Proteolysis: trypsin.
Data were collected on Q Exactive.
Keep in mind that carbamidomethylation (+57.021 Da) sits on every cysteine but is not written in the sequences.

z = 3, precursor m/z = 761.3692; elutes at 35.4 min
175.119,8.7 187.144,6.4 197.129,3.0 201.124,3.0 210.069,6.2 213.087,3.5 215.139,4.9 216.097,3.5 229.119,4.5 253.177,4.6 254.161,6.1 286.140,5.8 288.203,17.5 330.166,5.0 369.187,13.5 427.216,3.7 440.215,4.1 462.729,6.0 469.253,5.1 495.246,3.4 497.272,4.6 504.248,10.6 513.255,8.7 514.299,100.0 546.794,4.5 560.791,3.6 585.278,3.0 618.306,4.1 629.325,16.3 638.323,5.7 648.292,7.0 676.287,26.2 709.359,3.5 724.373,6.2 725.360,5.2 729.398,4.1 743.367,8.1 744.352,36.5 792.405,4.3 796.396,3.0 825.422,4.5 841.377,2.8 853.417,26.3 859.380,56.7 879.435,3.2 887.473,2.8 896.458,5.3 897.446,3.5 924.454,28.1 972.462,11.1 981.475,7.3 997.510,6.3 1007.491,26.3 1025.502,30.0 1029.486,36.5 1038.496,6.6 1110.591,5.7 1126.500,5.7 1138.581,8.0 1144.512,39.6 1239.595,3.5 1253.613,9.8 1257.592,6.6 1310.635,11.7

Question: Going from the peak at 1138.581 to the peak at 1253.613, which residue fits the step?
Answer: Gap 115.032: aspartate (D), residue mass 115.027.

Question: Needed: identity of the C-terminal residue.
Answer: Arginine, i.e. R.

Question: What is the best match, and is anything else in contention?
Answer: GASPRPSAEATLDGLDDDPELR
Conf.: 0.99
Could also be: n/a

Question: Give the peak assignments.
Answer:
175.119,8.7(y1+) 187.144,6.4(int(TL-CO)) 197.129,3.0(int(TL-H2O)) 201.124,3.0(int(LD-CO)) 210.069,6.2(?) 213.087,3.5(int(DP)) 215.139,4.9(int(TL)) 216.097,3.5(b3+) 229.119,4.5(int(LD)) 253.177,4.6(?) 254.161,6.1(int(PR)) 286.140,5.8(int(LDG)) 288.203,17.5(y2+) 330.166,5.0(int(TLD)) 369.187,13.5(?) 427.216,3.7(b9++) 440.215,4.1(?) 462.729,6.0(b10++) 469.253,5.1(b5+) 495.246,3.4(?) 497.272,4.6(y4-NH3+) 504.248,10.6(b11-H2O++) 513.255,8.7(b11++) 514.299,100.0(y4+) 546.794,4.5(?) 560.791,3.6(b12-H2O++) 585.278,3.0(?) 618.306,4.1(b13-H2O++) 629.325,16.3(y5+) 638.323,5.7(int(PRPSAE)) 648.292,7.0(?) 676.287,26.2(?) 709.359,3.5(?) 724.373,6.2(b8+) 725.360,5.2(?) 729.398,4.1(?) 743.367,8.1(?) 744.352,36.5(y6+) 792.405,4.3(?) 796.396,3.0(?) 825.422,4.5(a9+) 841.377,2.8(y7-H2O+) 853.417,26.3(b9+) 859.380,56.7(y7+) 879.435,3.2(?) 887.473,2.8(?) 896.458,5.3(a10+) 897.446,3.5(?) 924.454,28.1(b10+) 972.462,11.1(y8+) 981.475,7.3(?) 997.510,6.3(a11+) 1007.491,26.3(b11-H2O+) 1025.502,30.0(b11+) 1029.486,36.5(y9+) 1038.496,6.6(?) 1110.591,5.7(a12+) 1126.500,5.7(y10-H2O+) 1138.581,8.0(b12+) 1144.512,39.6(y10+) 1239.595,3.5(y11-H2O+) 1253.613,9.8(b13+) 1257.592,6.6(y11+) 1310.635,11.7(b14+)